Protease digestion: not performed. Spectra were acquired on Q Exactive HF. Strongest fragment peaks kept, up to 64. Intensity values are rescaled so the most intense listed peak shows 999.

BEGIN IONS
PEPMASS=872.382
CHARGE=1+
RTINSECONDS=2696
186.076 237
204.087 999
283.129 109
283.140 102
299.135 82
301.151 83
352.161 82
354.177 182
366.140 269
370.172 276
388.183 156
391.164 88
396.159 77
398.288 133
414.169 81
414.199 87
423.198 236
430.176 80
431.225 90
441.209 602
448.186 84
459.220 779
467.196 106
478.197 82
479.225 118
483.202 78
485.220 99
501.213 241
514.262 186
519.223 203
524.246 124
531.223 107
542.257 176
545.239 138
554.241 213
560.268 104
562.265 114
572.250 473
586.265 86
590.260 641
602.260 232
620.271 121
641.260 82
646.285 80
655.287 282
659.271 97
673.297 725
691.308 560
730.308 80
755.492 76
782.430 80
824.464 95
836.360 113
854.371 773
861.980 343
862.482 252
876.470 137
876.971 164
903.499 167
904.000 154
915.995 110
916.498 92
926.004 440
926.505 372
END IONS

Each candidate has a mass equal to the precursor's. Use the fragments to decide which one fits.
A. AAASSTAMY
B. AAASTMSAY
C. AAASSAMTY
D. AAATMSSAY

C, sequence AAASSAMTY. Per candidate, the matched b and y ions number 6 for A, 5 for B, 9 for C and 4 for D.

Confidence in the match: secure, 99%
Matched peaks:
459.220 b6
854.371 p-H2O
673.297 b8-H2O
590.260 b7
441.209 b6-H2O
691.308 b8
572.250 b7-H2O
370.172 b5-H2O
388.183 b5
562.265 a7
283.129 y2
467.196 y4-H2O
283.140 b4-H2O
659.271 y6
431.225 a6
391.164 internal SAMT
301.151 b4
641.260 y6-H2O
414.169 y3
730.308 y7
396.159 y3-H2O